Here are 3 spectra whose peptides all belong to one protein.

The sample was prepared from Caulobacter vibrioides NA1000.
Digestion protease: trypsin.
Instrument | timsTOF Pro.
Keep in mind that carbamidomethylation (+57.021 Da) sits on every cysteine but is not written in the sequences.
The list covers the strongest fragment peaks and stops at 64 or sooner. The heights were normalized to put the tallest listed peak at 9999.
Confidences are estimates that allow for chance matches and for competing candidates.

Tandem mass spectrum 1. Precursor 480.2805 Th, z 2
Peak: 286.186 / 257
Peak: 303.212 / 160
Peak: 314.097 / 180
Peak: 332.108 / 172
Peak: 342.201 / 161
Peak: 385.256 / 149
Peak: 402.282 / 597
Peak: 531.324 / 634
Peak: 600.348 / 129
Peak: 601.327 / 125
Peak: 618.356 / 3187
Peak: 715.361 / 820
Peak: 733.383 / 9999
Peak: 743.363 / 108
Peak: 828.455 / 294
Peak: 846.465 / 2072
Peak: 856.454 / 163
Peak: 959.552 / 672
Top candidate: LIDSEVKR
Confidence in the match: 0.99
Alternative assignments: none
Fragment annotation:
ion	m/z
y2-NH3	286.186
y2	303.212
DSE-H2O internal	314.097
DSE internal	332.108
b3	342.201
y3-NH3	385.256
y3	402.282
y4	531.324
y5-H2O	600.348
y5-NH3	601.327
y5	618.356
y6	733.383
y7-H2O	828.455
y7	846.465
precursor	959.552

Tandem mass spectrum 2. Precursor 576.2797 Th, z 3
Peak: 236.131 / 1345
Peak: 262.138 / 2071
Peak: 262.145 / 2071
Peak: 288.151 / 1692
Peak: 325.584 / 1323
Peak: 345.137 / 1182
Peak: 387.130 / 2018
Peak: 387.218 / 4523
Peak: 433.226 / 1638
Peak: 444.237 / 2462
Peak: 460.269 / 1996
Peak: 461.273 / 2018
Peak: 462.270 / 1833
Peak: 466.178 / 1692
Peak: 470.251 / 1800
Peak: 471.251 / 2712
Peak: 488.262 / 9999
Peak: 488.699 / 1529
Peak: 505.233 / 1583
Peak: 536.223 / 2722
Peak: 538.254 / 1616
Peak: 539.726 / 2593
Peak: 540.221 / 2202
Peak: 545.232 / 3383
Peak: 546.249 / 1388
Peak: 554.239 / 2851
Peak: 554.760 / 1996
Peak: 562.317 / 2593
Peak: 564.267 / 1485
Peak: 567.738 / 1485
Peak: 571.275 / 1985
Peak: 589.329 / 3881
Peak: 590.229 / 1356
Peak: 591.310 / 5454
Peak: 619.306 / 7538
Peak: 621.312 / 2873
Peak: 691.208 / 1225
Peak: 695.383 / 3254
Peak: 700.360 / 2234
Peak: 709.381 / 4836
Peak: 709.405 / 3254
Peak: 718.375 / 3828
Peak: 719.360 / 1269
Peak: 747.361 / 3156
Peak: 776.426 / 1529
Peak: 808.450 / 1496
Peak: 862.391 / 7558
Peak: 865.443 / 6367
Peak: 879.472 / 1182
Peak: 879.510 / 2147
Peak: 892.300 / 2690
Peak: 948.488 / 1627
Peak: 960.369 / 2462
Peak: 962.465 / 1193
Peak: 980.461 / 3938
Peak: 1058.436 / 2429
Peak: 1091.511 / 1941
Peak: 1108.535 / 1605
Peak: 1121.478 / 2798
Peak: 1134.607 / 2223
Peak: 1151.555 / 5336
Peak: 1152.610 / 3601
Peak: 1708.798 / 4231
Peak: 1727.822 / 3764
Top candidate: RMVTMQDFEQAKDK
Confidence in the match: 0.99
Alternative assignments: none
Fragment annotation:
ion	m/z
y2	262.138
b2	288.151
b3	387.218
y7(2+)	433.226
y4-NH3	444.237
a4	460.269
y4	461.273
b4-H2O	470.251
b4	488.262
b8(2+)	505.233
y9-NH3(2+)	546.249
y9(2+)	554.760
y5	589.329
a5	591.310
b5	619.306
y6-H2O	700.360
y6	718.375
b6	747.361
b7	862.391
y7	865.443
y8-H2O	962.465
y8	980.461
y9-NH3	1091.511
y9	1108.535
b9-NH3	1121.478

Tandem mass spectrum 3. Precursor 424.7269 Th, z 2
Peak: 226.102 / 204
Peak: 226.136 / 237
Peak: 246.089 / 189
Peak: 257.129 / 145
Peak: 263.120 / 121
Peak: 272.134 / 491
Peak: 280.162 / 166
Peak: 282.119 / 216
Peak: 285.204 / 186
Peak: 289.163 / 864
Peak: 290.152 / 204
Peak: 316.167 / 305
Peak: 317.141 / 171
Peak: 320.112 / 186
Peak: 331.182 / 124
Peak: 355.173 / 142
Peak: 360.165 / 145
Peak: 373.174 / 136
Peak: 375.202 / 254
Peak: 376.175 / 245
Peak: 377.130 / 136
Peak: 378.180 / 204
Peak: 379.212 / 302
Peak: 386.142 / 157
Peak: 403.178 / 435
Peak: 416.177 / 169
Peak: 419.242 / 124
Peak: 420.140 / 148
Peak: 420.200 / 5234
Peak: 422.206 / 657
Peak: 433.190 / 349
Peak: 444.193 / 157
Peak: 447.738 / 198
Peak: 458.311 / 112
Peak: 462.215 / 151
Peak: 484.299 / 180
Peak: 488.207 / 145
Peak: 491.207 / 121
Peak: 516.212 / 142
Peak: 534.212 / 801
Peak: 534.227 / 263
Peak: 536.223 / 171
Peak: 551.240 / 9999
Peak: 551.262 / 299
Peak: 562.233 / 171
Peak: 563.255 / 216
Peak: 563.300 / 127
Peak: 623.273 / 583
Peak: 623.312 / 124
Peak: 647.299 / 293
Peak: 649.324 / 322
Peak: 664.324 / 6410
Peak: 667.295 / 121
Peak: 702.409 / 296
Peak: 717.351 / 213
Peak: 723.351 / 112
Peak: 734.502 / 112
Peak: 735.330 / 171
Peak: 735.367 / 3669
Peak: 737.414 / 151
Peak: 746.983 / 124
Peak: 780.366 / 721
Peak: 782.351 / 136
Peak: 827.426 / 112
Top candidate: LAIMMGGR
Confidence in the match: 0.99
Alternative assignments: none
Fragment annotation:
ion	m/z
MGG internal	246.089
y3-NH3	272.134
y3	289.163
AIM internal	316.167
MMGG internal	377.130
y4-NH3	403.178
y4	420.200
IMMG internal	433.190
y5-NH3	534.212
y5	551.240
y6-NH3	647.299
y6	664.324
y7	735.367

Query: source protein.
ATP-dependent zinc metalloprotease FtsH (ftsH, B8H444).

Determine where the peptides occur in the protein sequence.
RMVTMQDFEQAKDK (377-390), LAIMMGGR (465-472), LIDSEVKR (543-550).

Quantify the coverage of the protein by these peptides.
30 of the 626 residues, or 5%.